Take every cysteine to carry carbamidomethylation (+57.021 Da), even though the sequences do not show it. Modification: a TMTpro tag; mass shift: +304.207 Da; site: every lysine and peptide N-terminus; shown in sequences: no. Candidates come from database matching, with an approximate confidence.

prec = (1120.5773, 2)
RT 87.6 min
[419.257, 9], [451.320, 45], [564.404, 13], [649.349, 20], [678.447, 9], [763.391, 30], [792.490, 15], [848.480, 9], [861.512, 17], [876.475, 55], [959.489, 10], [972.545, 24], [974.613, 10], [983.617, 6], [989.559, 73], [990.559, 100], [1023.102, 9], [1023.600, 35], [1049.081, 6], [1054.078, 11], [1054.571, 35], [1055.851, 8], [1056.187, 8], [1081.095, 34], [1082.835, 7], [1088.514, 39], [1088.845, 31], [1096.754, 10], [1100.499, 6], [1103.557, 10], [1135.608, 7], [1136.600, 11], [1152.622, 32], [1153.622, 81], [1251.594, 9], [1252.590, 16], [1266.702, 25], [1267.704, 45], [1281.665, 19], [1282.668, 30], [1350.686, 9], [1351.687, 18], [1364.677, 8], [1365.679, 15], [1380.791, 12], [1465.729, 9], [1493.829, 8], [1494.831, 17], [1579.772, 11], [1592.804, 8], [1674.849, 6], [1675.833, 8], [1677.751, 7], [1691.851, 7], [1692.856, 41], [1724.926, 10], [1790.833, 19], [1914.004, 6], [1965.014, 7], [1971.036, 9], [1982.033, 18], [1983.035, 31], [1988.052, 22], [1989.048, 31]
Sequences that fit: {"NTENILYES(+79.97)NNIK": "99%"}
Modifications: phosphorylation on S9; Elemental formula: C82[13C]14H157N20[15N]4O34P; Calculated monoisotopic mass: 2239.1383 Da; Mass error: +0.8 ppm; Share of listed intensity explained: 46%; Backbone bonds with an ion: 11 of 12; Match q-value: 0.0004; Protein match: Histone-arginine methyltransferase CARM1, putative (PF3D7_0811500, A0A5K1K956); Residues: 150-162; Measured neutral mass: 2239.140 Da; Residues whose order the peaks leave open: T2-E3
Assigned peaks:
[419.257, 9] = b1+, [451.320, 45] = y1+, [564.404, 13] = y2+, [649.349, 20] = b3+, [678.447, 9] = y3+, [763.391, 30] = b4+, [792.490, 15] = y4+, [848.480, 9] = a5+, [861.512, 17] = y5-H3PO4+, [876.475, 55] = b5+, [959.489, 10] = y5+, [972.545, 24] = ?, [974.613, 10] = ?, [983.617, 6] = ?, [989.559, 73] = b6+, [990.559, 100] = y6-H3PO4+, [1023.102, 9] = ?, [1023.600, 35] = ?, [1049.081, 6] = ?, [1054.078, 11] = ?, [1054.571, 35] = ?, [1055.851, 8] = ?, [1056.187, 8] = ?, [1081.095, 34] = ?, [1082.835, 7] = ?, [1088.514, 39] = ?, [1088.845, 31] = ?, [1096.754, 10] = ?, [1100.499, 6] = ?, [1103.557, 10] = ?, [1135.608, 7] = ?, [1136.600, 11] = ?, [1152.622, 32] = b7+, [1153.622, 81] = y7-H3PO4+, [1251.594, 9] = y7+, [1252.590, 16] = ?, [1266.702, 25] = y8-H3PO4+, [1267.704, 45] = ?, [1281.665, 19] = b8+, [1282.668, 30] = ?, [1350.686, 9] = b9-H3PO4+, [1351.687, 18] = ?, [1364.677, 8] = y8+, [1365.679, 15] = ?, [1380.791, 12] = ?, [1465.729, 9] = ?, [1493.829, 8] = y10-H3PO4+, [1494.831, 17] = ?, [1579.772, 11] = ?, [1592.804, 8] = ?, [1674.849, 6] = ?, [1675.833, 8] = ?, [1677.751, 7] = ?, [1691.851, 7] = b12-H3PO4+, [1692.856, 41] = ?, [1724.926, 10] = ?, [1790.833, 19] = ?, [1914.004, 6] = ?, [1965.014, 7] = ?, [1971.036, 9] = ?, [1982.033, 18] = ?, [1983.035, 31] = ?, [1988.052, 22] = ?, [1989.048, 31] = ?

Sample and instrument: The sample was taken from Plasmodium falciparum 3D7. Recorded for this sample: strain: 3D7; material: schizonts; treatment: compound 2 for 2 h then washout for 15 min; extract: phosphopeptides (SMOAC TiO2 and Fe-NTA), high pH reversed-phase fraction; tmt mix: PKG-GFP control, pkg T695A and pkg T695E lines (rapamycin treated), 3 biological x 2 technical replicates; fraction: 4. The protease used was trypsin. Mass spectrometer: Orbitrap Eclipse. Fragmentation method: CID.